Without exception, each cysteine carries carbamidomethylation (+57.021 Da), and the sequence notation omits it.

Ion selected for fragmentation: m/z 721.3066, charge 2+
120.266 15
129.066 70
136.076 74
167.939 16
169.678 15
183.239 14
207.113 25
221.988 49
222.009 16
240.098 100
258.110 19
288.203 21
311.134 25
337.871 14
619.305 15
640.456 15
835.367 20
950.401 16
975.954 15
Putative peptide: EQAYDESSDEIR
Probability correct: 90%
Modified residues: none
Formula: C58H88N16O27
Monoisotopic mass: 1440.6005 Da
Error: -1.3 ppm
Share of listed intensity explained: 52%
Bond coverage: 5 of 11
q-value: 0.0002
Protein's organism: Sordaria macrospora
Order not fixed by the main ion series: E1-Q2, A3-Y4, E6-S7, S8-E10, I11-R12
Fragment ions:
ion	m/z
immonium Y	136.08
b2-H2O	240.10
b2	258.11
y2	288.20
b3-H2O	311.13
y5	619.31
y7	835.37
y8	950.40

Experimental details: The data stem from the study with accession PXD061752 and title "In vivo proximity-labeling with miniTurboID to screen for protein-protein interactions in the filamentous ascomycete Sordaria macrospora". Material from Sordaria macrospora was analysed. Protease used: trypsin. Instrument: Q Exactive HF. Processing: isotope clusters collapsed and converted to charge 1; other peaks left as measured.